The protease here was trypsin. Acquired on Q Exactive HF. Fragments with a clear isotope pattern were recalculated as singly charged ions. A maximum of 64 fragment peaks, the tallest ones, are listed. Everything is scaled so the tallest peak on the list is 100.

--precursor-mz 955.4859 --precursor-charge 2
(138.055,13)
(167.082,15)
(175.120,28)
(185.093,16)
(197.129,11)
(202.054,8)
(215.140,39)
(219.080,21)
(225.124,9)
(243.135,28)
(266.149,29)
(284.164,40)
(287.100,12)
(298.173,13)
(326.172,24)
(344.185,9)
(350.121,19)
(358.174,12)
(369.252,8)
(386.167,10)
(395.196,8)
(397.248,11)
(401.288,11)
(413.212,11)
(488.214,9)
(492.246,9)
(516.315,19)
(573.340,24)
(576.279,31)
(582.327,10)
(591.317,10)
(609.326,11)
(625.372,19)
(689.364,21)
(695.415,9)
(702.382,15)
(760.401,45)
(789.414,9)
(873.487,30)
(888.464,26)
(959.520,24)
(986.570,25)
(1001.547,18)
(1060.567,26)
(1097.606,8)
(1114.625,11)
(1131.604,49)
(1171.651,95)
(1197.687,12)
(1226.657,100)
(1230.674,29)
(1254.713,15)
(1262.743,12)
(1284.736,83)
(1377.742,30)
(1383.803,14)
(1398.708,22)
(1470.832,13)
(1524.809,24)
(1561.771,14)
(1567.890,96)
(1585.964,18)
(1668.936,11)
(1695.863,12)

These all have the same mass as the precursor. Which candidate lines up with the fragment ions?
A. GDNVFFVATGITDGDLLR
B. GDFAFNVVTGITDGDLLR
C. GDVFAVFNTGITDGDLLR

A

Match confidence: very high
Labelled peaks:
ion	m/z
y1	175.120
b3	287.100
a4	358.174
b4	386.167
y3	401.288
y4	516.315
y5	573.340
y7	789.414
y9	959.520
y10	1060.567
y11	1131.604
y12	1230.674
y13	1377.742
y14	1524.809